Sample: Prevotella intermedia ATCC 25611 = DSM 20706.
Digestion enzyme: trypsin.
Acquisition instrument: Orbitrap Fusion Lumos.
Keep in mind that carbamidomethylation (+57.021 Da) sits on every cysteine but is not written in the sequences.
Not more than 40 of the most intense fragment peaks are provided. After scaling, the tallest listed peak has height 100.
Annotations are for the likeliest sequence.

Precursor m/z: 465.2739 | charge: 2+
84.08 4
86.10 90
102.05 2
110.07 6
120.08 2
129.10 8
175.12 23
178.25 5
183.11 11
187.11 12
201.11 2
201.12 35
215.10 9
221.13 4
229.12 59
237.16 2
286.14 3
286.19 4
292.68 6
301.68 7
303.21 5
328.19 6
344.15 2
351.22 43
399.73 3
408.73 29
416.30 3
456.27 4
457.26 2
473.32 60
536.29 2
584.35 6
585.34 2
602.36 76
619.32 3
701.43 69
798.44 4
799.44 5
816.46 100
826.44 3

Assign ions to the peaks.
175.12 -> y1+ +R, 303.21 -> y2+ +K, 416.30 -> y3+ +L, 473.32 -> y4+ +G, 237.16 -> y4++, 602.36 -> y5+ +E, 301.68 -> y5++, 701.43 -> y6+ +V, 351.22 -> y6++, 816.46 -> y7+ +D, 408.73 -> y7++, 229.12 -> b2+ +ID, 328.19 -> b3+ +V, 286.19 -> y2-NH3+, 584.35 -> y5-H2O+, 585.34 -> y5-NH3+, 292.68 -> y5-H2O++, 798.44 -> y7-H2O+, 799.44 -> y7-NH3+, 399.73 -> y7-H2O++, 201.12 -> a2+, 456.27 -> prec-H2O++, 187.11 -> internal DV-CO, 215.10 -> internal DV, 286.14 -> internal VEG, 344.15 -> internal DVE, 84.08 -> immonium K-NH3, 86.10 -> immonium L/I, 102.05 -> immonium E

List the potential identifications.
IDVEGLKR 99%

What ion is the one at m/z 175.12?
m/z 175.12 is identified as y1+, representing the last residue (R), charge 1+.

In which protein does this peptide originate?
Fused gamma-glutamyl-gamma-aminobutyrate hydrolase/peptidase (CTM59_06530, A0A2M8TP61), residues 342 to 349; the same sequence is also encoded elsewhere (other genes: 13).